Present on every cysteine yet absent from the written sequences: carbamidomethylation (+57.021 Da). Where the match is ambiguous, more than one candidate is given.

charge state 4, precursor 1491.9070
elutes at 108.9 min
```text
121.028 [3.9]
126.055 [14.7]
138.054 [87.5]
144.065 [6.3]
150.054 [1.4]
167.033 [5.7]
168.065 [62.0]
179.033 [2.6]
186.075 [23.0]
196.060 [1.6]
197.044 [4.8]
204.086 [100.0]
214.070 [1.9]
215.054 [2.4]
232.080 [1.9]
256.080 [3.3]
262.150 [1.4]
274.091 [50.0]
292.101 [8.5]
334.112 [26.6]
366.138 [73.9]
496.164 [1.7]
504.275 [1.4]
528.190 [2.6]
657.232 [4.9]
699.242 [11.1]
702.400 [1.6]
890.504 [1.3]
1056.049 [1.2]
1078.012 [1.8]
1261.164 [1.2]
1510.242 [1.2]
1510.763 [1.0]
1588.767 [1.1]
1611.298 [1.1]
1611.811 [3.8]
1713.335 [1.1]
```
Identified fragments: none made
Ranking: no peptide assigned

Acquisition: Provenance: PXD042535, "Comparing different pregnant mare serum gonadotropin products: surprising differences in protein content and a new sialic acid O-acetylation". Species: Equus caballus. 50 µg of each product digested by modified FASP (3K MWCO filter, DTT reduction, iodoacetamide alkylation) with trypsin or GluC for 16 h, C18 ZipTip desalting; LC-MS/MS on Q Exactive. Recorded for this sample: material: pregnant mare serum gonadotropin product; product: company D. The protease used was trypsin. MS instrument: Q Exactive.